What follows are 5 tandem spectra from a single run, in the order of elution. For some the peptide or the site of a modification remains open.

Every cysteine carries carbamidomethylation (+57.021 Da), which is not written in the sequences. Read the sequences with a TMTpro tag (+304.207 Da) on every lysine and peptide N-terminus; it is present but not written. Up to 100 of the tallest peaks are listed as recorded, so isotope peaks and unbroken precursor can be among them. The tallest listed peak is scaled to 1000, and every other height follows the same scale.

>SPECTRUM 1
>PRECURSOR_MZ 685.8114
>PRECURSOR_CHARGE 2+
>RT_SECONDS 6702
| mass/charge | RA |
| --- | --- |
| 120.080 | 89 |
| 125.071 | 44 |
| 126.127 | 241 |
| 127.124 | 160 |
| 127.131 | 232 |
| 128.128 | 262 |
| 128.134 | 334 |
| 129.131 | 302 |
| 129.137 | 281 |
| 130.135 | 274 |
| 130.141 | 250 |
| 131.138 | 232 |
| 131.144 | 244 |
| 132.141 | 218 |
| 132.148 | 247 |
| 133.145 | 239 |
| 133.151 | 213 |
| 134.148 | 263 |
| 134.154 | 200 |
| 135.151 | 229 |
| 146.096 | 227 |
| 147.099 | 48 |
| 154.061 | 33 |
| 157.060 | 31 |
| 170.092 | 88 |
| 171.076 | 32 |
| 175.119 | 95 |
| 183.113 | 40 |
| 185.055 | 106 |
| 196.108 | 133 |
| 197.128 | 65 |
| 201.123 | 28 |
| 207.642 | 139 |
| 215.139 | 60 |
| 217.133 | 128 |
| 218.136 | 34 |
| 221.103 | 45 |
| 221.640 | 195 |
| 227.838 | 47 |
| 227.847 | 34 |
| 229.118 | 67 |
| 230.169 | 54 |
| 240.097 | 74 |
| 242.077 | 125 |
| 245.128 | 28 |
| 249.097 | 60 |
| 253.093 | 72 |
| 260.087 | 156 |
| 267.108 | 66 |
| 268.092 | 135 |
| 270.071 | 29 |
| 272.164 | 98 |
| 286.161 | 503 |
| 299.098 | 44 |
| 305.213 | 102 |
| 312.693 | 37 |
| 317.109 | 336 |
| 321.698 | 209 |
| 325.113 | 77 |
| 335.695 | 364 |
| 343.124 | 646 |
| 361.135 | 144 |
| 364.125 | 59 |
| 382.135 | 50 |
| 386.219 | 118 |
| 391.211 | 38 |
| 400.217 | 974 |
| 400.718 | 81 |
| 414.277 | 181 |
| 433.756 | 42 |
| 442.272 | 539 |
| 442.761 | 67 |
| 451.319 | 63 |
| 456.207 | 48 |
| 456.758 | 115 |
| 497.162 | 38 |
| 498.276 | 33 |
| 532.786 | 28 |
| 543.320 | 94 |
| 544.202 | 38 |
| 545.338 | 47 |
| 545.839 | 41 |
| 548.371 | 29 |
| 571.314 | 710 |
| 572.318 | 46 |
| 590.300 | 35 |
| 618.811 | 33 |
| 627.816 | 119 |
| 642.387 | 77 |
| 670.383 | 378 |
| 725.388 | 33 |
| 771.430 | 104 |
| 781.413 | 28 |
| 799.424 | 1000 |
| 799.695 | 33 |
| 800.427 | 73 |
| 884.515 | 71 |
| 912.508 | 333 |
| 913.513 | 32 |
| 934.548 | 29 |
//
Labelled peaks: b1 442.27; b2 571.31; b3 670.38; b4 799.42; b4^2+ 400.22; b5 912.51; b5^2+ 456.76; y3-H2O 260.09; y4-H3PO4 361.14; b4-H2O 781.41; b4-H2O^2+ 391.21; b6-H3PO4^2+ 498.28; a1 414.28; a2 543.32; a3 642.39; a4 771.43; a5 884.52; int(EV-CO) 201.12; int(EV) 229.12; int(IT[+79.9663]S-H2O) 364.13; int(IT[+79.9663]S) 382.14; int(IT[+79.9663]SD) 497.16; whole tag 305.21; reporter ion 126.13; reporter ion 127.12; reporter ion 127.13; reporter ion 128.13; reporter ion 128.13; reporter ion 129.13; reporter ion 129.14; reporter ion 130.14; reporter ion 130.14; reporter ion 131.14; reporter ion 131.14; reporter ion 132.14; reporter ion 132.15; reporter ion 133.15; reporter ion 133.15; reporter ion 134.15; reporter ion 134.15; reporter ion 135.15; b4^2+ isotope 400.72; b2 isotope 572.32; b4 isotope 800.43; b5 isotope 913.51
Sequence: HEVEIT[+79.9663]SDG (0.80); or HEVEITS[+79.9663]DG (0.20)
The fragments leave the site open.
Species: Homo sapiens
Neutral mass: 1369.608 Da

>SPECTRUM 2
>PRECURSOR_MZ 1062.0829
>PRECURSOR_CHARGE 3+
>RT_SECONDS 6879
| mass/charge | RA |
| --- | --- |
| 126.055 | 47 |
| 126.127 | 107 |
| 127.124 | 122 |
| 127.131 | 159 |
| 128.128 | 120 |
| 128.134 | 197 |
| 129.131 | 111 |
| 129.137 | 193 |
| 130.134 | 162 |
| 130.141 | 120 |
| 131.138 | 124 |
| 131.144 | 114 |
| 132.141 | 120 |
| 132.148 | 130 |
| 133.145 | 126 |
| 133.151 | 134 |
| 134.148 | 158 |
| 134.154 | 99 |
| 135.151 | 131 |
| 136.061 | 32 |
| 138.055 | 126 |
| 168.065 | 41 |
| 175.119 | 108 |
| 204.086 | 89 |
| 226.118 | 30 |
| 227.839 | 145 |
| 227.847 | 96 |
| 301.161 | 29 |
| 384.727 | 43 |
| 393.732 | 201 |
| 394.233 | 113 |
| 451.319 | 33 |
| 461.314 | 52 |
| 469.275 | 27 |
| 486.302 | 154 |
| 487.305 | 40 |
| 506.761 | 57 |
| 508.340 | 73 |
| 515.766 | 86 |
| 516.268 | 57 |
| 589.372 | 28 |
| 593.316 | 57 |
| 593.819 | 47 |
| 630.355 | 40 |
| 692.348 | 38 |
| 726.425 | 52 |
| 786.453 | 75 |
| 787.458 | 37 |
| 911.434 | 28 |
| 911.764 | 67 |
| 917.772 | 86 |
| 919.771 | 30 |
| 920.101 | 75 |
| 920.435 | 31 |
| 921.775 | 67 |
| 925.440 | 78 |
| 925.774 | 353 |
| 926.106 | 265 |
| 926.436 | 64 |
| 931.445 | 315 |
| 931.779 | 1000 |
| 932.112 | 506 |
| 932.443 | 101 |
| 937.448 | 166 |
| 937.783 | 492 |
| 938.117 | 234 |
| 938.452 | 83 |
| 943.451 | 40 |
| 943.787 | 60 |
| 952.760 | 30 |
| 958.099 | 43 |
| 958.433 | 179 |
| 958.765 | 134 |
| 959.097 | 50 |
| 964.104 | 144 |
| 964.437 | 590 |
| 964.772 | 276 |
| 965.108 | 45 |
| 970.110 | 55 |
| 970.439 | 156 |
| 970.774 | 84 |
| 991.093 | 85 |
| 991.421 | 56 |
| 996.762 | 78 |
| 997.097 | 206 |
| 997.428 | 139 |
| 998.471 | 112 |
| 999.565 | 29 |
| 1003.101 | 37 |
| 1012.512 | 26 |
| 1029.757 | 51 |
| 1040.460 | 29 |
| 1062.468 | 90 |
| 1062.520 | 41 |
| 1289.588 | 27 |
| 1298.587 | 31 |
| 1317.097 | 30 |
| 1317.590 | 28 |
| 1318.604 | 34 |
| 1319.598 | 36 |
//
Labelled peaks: y1 175.12; y4 486.30; y7 786.45; y7^2+ 393.73; y9^2+ 515.77; b1 461.31; b2 589.37; b6 999.57; b8^2+ 593.32; y4-NH3 469.28; y7-H2O^2+ 384.73; y9-H2O 1012.51; y9-H2O^2+ 506.76; b10-H3PO4^2+ 692.35; reporter ion 126.13; reporter ion 127.12; reporter ion 127.13; reporter ion 128.13; reporter ion 128.13; reporter ion 129.13; reporter ion 129.14; reporter ion 130.13; reporter ion 130.14; reporter ion 131.14; reporter ion 131.14; reporter ion 132.14; reporter ion 132.15; reporter ion 133.15; reporter ion 133.15; reporter ion 134.15; reporter ion 134.15; reporter ion 135.15; y7^2+ isotope 394.23; y4 isotope 487.31; y9^2+ isotope 516.27; b8^2+ isotope 593.82; y7 isotope 787.46
Sequence: RQPQGQGES[+79.9663]EGS[+79.9663]S[+79.9663]S[+79.9663]DEDGSRPLTR (0.95)
Species: Homo sapiens
Neutral mass: 3183.227 Da

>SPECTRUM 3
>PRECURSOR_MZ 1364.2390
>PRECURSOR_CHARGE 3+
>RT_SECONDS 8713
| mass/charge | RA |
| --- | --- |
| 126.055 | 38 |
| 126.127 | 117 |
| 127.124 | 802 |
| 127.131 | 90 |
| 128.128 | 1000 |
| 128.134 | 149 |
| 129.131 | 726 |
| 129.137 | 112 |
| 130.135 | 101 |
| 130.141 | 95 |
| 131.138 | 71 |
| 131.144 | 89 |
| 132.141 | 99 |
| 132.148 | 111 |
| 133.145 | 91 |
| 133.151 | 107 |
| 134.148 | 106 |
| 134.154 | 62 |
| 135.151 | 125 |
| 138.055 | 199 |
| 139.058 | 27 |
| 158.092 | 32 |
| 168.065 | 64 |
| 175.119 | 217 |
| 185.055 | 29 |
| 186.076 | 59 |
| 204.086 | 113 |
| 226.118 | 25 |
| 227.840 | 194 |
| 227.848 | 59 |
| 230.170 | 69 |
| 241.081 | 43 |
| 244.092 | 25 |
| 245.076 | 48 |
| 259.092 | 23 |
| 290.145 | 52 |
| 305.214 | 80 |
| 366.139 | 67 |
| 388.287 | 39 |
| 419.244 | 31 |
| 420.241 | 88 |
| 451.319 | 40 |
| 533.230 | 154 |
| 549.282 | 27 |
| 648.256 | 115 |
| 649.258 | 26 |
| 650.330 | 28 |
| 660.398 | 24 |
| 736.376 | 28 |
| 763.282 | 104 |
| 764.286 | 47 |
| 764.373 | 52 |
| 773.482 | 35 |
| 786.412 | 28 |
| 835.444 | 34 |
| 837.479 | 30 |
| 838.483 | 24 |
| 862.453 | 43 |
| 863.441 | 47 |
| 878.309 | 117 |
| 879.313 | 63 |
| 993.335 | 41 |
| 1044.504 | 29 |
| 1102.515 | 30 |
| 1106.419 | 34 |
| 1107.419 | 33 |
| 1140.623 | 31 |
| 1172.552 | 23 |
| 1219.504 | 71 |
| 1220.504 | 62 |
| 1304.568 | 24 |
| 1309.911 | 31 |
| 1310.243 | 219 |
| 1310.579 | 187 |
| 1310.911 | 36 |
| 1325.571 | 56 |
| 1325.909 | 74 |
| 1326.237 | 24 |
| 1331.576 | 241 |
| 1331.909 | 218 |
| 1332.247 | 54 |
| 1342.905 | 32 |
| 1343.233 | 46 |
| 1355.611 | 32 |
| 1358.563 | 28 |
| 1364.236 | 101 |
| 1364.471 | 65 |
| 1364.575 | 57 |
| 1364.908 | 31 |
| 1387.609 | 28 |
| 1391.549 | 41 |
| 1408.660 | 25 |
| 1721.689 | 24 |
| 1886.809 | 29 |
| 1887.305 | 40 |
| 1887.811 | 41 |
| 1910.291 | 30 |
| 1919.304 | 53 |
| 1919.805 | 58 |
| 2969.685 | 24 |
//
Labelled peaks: y1 175.12; y2 290.15; y4 533.23; y5 648.26; y6 763.28; y7 878.31; y8 993.34; y9 1106.42; y10 1219.50; y12 1391.55; b1 420.24; b2 549.28; b3 650.33; b4 764.37; b5 863.44; b8^2+ 786.41; b14^2+ 1044.50; y1-NH3 158.09; a4 736.38; a5 835.44; int(EGG) 244.09; whole tag 305.21; reporter ion 126.13; reporter ion 127.12; reporter ion 127.13; reporter ion 128.13; reporter ion 128.13; reporter ion 129.13; reporter ion 129.14; reporter ion 130.14; reporter ion 130.14; reporter ion 131.14; reporter ion 131.14; reporter ion 132.14; reporter ion 132.15; reporter ion 133.15; reporter ion 133.15; reporter ion 134.15; reporter ion 134.15; reporter ion 135.15; y5 isotope 649.26; y6 isotope 764.29; y7 isotope 879.31; y9 isotope 1107.42; y10 isotope 1220.50
Sequence: DETNVKM[+15.9949]ESEGGADDS[+79.9663]AEEGDLLDDDDNEDR selected as M+1 (0.98)
Species: Homo sapiens
Neutral mass: 4089.695 Da (M+1 peak)

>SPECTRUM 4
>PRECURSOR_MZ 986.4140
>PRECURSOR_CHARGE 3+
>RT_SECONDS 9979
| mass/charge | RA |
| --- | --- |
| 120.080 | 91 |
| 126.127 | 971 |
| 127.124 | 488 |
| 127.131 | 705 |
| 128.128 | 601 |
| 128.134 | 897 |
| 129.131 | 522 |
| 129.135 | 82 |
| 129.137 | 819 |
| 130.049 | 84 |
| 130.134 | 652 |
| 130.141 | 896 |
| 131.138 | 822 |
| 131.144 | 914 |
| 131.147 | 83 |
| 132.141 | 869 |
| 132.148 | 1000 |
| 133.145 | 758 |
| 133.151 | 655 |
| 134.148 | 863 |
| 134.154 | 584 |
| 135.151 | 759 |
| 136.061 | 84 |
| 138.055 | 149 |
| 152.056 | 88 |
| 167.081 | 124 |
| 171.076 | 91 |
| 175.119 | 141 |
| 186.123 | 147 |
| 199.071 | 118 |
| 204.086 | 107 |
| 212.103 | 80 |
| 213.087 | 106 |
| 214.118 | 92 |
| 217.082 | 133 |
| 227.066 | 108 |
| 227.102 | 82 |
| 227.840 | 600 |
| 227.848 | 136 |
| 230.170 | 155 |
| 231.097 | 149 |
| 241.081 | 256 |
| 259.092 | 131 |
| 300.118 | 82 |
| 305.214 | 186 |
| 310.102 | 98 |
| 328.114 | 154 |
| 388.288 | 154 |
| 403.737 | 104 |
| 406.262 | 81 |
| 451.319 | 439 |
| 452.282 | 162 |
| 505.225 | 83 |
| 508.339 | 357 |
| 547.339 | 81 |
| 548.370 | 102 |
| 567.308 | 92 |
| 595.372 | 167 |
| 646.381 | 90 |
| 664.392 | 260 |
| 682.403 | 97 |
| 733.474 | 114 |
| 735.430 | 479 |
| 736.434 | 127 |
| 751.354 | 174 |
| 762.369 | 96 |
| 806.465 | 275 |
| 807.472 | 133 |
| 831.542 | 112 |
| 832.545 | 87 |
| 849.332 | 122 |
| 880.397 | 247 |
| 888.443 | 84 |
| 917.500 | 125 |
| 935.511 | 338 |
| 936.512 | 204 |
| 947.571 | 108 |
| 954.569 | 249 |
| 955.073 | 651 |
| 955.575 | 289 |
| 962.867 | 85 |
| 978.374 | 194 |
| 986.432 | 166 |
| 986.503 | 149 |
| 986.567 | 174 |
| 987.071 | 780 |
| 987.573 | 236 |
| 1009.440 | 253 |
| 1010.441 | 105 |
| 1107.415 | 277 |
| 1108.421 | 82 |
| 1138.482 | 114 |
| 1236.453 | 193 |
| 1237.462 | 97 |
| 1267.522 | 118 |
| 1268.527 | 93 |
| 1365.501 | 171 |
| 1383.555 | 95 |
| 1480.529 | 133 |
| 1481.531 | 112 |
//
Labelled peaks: y1 451.32; y2 508.34; y3 595.37; y4 762.37; b1 452.28; b2 567.31; b4 849.33; b5 978.37; b6 1107.42; b7 1236.45; b8 1365.50; b9 1480.53; y4-H3PO4 664.39; y5-H3PO4 735.43; y6-H3PO4 806.47; y6-H3PO4^2+ 403.74; y7-H3PO4 935.51; b4-H3PO4 751.35; b5-H3PO4 880.40; b6-H3PO4 1009.44; b7-H3PO4 1138.48; b8-H3PO4 1267.52; int(NV-CO) 186.12; int(DT-H2O) 199.07; int(TE-H2O) 213.09; int(NV) 214.12; int(DT) 217.08; int(TE) 231.10; int(EE-H2O) 241.08; int(EE) 259.09; imm F 120.08; whole tag 305.21; reporter ion 126.13; reporter ion 127.12; reporter ion 127.13; reporter ion 128.13; reporter ion 128.13; reporter ion 129.13; reporter ion 129.14; reporter ion 129.14; reporter ion 130.13; reporter ion 130.14; reporter ion 131.14; reporter ion 131.14; reporter ion 131.15; reporter ion 132.14; reporter ion 132.15; reporter ion 133.15; reporter ion 133.15; reporter ion 134.15; reporter ion 134.15; reporter ion 135.15; y5-H3PO4 isotope 736.43; y6-H3PO4 isotope 807.47; y7-H3PO4 isotope 936.51; b6-H3PO4 isotope 1010.44; b6 isotope 1108.42; b7 isotope 1237.46; b8-H3PO4 isotope 1268.53; b9 isotope 1481.53
Sequence: FDS[+79.9663]DEEEEDTENVEAAS[+79.9663]SGK selected as M+1 (0.98)
Species: Homo sapiens
Neutral mass: 2956.220 Da (M+1 peak)

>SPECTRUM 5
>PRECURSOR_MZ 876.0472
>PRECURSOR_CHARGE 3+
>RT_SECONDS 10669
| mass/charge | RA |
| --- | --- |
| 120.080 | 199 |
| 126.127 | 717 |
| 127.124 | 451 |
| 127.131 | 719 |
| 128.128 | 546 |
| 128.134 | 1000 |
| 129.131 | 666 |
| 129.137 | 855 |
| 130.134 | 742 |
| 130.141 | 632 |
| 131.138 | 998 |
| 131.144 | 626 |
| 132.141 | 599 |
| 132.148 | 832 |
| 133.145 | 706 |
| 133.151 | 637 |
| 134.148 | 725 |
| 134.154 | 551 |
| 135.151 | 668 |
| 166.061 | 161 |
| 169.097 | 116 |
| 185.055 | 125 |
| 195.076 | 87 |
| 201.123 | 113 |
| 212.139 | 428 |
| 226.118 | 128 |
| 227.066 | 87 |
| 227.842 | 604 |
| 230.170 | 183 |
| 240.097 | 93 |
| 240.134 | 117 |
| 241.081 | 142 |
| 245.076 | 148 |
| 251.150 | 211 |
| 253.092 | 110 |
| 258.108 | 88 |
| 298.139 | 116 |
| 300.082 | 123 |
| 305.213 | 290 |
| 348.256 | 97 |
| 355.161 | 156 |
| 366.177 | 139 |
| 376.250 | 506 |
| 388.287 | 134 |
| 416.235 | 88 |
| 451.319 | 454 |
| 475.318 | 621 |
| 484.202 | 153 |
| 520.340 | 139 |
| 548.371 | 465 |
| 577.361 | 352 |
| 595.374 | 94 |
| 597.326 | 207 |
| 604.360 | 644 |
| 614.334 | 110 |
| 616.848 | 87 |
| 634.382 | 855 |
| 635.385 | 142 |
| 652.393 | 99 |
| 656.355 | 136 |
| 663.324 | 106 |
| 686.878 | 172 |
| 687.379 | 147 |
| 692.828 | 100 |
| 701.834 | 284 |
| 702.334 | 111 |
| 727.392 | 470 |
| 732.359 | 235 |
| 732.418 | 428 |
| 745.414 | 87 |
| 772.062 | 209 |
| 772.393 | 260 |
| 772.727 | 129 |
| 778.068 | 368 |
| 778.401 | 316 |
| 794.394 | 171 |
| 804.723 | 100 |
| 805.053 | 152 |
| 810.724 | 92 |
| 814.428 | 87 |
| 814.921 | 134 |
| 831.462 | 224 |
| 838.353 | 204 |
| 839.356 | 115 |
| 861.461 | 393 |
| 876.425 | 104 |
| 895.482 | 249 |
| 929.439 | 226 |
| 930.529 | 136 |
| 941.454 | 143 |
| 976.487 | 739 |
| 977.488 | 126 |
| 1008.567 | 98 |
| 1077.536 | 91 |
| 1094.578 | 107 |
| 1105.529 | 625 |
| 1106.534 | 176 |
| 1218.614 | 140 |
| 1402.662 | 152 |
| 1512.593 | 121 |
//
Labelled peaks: y1 451.32; y4 732.36; b1 376.25; b2 475.32; b3 604.36; b4 732.42; b5 861.46; b6 976.49; b7 1105.53; b8 1218.61; y2-H3PO4 520.34; y3-H3PO4 577.36; y4-H3PO4 634.38; y6-H3PO4 929.44; b10-H3PO4 1402.66; a1 348.26; a7 1077.54; whole tag 305.21; reporter ion 126.13; reporter ion 127.12; reporter ion 127.13; reporter ion 128.13; reporter ion 128.13; reporter ion 129.13; reporter ion 129.14; reporter ion 130.13; reporter ion 130.14; reporter ion 131.14; reporter ion 131.14; reporter ion 132.14; reporter ion 132.15; reporter ion 133.15; reporter ion 133.15; reporter ion 134.15; reporter ion 134.15; reporter ion 135.15; y4-H3PO4 isotope 635.39; b6 isotope 977.49; b7 isotope 1106.53
Sequence: AVEQEDELS[+79.9663]DVS[+79.9663]QGGS[+79.9663]K (0.98)
Species: Homo sapiens
Neutral mass: 2625.120 Da

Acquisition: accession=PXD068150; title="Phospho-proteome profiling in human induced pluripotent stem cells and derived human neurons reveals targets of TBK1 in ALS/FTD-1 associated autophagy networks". Sample organism: Homo sapiens. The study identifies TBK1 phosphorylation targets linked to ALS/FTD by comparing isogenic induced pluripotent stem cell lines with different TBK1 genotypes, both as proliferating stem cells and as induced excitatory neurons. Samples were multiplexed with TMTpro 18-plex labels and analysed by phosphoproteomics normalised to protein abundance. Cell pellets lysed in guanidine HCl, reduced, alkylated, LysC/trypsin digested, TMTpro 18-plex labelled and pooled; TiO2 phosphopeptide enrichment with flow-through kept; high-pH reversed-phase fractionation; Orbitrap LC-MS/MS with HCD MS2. Digestion of the proteins employed trypsin. The fragmentation method was HCD.